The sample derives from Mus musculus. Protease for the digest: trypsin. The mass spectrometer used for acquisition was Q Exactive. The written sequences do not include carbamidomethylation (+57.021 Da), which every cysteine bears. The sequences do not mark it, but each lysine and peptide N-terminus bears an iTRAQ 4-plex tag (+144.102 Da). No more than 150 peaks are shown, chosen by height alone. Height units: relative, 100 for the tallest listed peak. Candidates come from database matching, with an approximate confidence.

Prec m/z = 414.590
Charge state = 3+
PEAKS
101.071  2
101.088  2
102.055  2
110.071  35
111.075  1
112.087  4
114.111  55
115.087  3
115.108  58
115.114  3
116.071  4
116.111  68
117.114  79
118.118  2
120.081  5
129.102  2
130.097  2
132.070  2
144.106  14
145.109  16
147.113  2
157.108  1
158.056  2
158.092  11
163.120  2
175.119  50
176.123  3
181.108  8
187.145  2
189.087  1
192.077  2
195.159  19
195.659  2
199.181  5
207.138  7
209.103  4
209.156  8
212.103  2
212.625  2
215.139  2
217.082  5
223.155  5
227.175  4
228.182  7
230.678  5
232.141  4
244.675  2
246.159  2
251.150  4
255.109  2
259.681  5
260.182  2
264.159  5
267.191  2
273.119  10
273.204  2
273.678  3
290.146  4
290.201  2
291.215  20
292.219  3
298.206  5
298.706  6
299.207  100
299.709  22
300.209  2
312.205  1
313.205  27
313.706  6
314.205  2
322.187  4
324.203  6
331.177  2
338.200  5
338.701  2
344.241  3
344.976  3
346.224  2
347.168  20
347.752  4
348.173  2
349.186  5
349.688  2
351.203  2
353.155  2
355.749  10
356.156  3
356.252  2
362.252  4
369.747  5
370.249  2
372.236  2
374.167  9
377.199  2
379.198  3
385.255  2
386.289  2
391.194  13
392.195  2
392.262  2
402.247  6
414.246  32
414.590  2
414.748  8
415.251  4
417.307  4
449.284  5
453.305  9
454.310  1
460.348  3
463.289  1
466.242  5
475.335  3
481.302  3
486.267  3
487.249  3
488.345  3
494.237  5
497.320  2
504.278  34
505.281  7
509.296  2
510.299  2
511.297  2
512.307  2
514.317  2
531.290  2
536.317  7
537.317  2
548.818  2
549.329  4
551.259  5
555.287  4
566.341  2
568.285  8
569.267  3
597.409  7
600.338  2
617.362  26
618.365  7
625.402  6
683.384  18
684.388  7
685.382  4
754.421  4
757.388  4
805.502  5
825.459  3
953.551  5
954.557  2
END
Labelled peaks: y1 +R (175.119) | y2 +D (290.146) | y3 +T (391.194) | y4 +L (504.278) | y5 +L (617.362) | y6 +H (754.421) | y7 +A (825.459) | b1 +K (417.307) | b1++ (209.156) | b2 +A (488.345) | b2++ (244.675) | b3 +H (625.402) | b3++ (313.205) | b4++ +L (369.747) | y1-H2O (157.108) | y1-NH3 (158.092) | y2-NH3 (273.119) | y3-NH3 (374.167) | y4-H2O (486.267) | y4-NH3 (487.249) | y5-NH3 (600.338) | a2 (460.348) | a3 (597.409) | prec+++ (414.590) | internal AHL (322.187) | imm H (110.071) | imm R-NH3 (112.087) | intact tag (145.109) | reporter ion (114.111) | reporter ion (115.108) | reporter ion (115.114) | reporter ion (116.111) | reporter ion (117.114) | imm H isotope (111.075) | reporter ion isotope (118.118) | y1 isotope (176.123) | b3++ isotope (313.706) | b3++ 2nd isotope (314.205) | b4++ isotope (370.249) | y3 isotope (392.195) | y4 isotope (505.281) | y5 isotope (618.365)
Suggested sequence: KAHLLTDR
Reliability: near certain
Not ruled out: nothing close
Explained intensity: 51%; Neutral mass: 1240.748 Da; Order not shown by the fragments: none